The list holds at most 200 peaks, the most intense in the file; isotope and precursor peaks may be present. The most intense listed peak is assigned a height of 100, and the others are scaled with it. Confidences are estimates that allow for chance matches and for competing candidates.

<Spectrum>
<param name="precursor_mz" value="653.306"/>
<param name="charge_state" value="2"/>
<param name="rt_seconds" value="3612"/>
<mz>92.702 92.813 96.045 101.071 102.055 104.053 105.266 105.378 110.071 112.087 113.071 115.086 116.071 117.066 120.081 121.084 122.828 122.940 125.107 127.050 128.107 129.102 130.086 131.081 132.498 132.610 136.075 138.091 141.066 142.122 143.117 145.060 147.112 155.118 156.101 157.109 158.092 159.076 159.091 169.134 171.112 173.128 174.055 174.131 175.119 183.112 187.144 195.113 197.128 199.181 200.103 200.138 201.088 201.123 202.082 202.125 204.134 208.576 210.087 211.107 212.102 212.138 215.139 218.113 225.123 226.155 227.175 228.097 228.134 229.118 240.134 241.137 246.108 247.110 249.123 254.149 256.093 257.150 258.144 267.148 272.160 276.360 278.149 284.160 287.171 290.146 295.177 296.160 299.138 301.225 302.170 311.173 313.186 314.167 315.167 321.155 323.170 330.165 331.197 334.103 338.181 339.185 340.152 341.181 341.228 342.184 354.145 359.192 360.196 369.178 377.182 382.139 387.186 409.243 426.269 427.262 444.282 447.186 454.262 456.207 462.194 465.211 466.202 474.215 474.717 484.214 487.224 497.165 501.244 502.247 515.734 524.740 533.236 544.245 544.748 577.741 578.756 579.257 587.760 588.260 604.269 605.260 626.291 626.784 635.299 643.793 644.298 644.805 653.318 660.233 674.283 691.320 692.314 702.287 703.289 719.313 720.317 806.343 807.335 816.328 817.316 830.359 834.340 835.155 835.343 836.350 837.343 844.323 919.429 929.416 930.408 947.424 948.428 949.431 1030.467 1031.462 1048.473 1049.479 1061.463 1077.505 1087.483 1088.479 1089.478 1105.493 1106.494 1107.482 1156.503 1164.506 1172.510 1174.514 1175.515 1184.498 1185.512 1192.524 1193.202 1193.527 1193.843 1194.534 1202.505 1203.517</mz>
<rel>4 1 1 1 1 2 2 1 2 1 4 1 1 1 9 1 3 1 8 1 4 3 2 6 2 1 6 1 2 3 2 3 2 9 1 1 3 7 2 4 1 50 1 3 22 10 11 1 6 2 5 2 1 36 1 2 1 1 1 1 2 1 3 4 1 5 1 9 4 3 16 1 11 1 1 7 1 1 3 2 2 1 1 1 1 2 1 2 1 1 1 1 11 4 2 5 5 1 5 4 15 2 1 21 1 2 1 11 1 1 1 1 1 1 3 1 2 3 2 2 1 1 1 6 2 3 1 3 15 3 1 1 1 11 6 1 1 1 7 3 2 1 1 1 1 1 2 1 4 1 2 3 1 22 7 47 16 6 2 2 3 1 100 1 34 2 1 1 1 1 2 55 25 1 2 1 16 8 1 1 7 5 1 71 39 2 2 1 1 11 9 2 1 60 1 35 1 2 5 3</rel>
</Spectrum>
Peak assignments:
834.340  y5
1105.493  y8
1192.524  y9
947.424  y6
173.128  a2
719.313  y4
1106.494  y8 M+1
201.123  b2
1193.527  y9 M+1
835.343  y5 M+1
948.428  y6 M+1
702.287  y4-17
175.119  y1
341.181  b4-18
1048.473  y7
720.317  y4 M+1
240.134  b3-18
338.181  y2
501.244  y3
1174.514  y9-18
246.108  internal SGT
187.144  internal TI-28
544.245  y8-18^2
359.192  b4
183.112  b2-18
228.097  internal SGT-18
1175.515  y9-18 M+1
1049.479  y7 M+1
1087.483  y8-18
254.149  internal GTI-18
159.076  internal GT
703.289  y4-17 M+1
587.760  y9-18^2
136.075  Y immonium
544.748  y8-18^2 M+1
197.128  internal TI-18
131.081  internal GT-28
474.215  y6^2
321.155  y2-17
1088.479  y8-18 M+1
331.197  a4
334.103  internal DW[Dioxidation]
145.060  internal SG
215.139  internal TI
447.186  internal IDW[Dioxidation]
258.144  b3
158.092  y1-17
497.165  internal DW[Dioxidation]Y
502.247  y3 M+1
817.316  y5-17
484.214  y3-17
588.260  y9-18^2 M+1
229.118  internal ID
174.131  a2 M+1
474.717  y6^2 M+1
342.184  b4-18 M+1
202.125  b2 M+1
159.091  W immonium
454.262  b5-18
1194.534  y9 M+2
816.328  y5-18
141.066  internal GT-18
339.185  y2 M+1
644.298  parent-18^2
836.350  y5 M+2
1030.467  y7-18
272.160  internal GTI
241.137  b3-18 M+1
949.431  y6 M+2
330.165  internal TID
112.087  R-17 immonium
382.139  internal W[Dioxidation]Y
515.734  y7-18^2
644.805  parent-18^2 M+1
387.186  internal GTID
117.066  internal SG-28
524.740  y7^2
354.145  internal W[Dioxidation]Y-28
247.110  internal SGT M+1
360.196  b4 M+1
127.050  internal SG-18
929.416  y6-18
1031.462  y7-18 M+1
660.233  internal DW[Dioxidation]YY
465.211  y6-18^2
1089.478  y8-18 M+2
157.109  y1-18
Candidates, best first:
* LSGTIDW[Dioxidation]YYR | probable, 90%
Mods: dioxidation on W7 | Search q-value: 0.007 | Protein: Outer membrane protein (PBR_0332, D8DXY3) | Protein positions: 727-736 | Species: Segatella baroniae | Observed mass: 1304.597 Da

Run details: The sample was prepared from Segatella baroniae B14. Proteins were cut into peptides with trypsin. Mass spectrometer: Q Exactive HF. Fragmentation method: HCD.